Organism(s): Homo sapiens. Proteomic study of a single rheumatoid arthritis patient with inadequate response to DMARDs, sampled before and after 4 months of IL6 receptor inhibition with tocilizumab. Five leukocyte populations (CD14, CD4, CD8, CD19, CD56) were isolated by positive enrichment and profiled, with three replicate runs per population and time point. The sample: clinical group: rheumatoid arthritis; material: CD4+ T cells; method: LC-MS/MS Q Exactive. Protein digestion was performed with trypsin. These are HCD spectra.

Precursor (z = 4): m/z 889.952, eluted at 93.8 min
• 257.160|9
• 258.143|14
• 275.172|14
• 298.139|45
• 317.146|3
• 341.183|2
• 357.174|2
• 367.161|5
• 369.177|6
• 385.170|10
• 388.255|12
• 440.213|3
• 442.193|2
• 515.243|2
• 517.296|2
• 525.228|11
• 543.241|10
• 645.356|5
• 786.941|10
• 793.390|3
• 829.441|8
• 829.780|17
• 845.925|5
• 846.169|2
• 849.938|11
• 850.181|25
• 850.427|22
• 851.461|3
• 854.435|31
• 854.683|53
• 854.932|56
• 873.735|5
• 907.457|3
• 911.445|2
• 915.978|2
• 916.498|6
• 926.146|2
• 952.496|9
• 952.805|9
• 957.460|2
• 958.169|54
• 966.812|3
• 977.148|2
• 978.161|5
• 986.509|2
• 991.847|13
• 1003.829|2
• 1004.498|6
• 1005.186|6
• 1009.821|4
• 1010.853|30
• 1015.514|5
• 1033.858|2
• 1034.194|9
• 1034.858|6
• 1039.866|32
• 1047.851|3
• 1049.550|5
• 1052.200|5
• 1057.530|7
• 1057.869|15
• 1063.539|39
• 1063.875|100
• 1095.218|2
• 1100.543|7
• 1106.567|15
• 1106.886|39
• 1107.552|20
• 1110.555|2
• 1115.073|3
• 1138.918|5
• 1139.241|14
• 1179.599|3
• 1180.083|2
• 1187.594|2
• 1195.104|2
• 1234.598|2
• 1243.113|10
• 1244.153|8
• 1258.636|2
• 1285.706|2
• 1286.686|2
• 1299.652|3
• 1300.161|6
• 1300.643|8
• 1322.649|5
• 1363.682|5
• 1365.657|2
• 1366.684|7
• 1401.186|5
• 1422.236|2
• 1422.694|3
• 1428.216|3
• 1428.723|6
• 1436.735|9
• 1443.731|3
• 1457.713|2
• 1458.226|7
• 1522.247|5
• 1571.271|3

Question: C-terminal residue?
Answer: Lysine, K.

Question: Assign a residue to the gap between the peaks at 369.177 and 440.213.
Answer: gap=71.036; residue=alanine (A); residue mass=71.037

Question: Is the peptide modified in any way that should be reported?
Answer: None to report.

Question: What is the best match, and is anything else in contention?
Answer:
- AAPEASGTPSSDAVSRLEEEMRKLQATVQELQK [0.99]

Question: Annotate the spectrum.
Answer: y2-H2O+ 257.160, y2-NH3+ 258.143, y2+ 275.172, internal APE 298.139, internal ASGT 317.146, a4+ 341.183, internal VQE 357.174, b4+ 369.177, internal PEAS 385.170, y3+ 388.255, b5+ 440.213, internal PEASG 442.193, y4+ 517.296, internal PEASGT 543.241, y5+ 645.356, y13++ 786.941, y21+++ 829.441, y21+++ 13C 829.780, y14++ 851.461, y31++++ 854.435, y31++++ 13C 854.683, y31++++ 13C2 854.932, y15++ 915.978, y8+ 916.498, y25+++ 958.169, y26+++ 991.847, y27+++ 1010.853, y28+++ 1039.866, y29+++ 1063.539, y29+++ 13C 1063.875, y30+++ 1106.567, y31+++ 1138.918, y25-NH3++ 1428.216, y25-NH3++ 13C 1428.723, y25++ 1436.735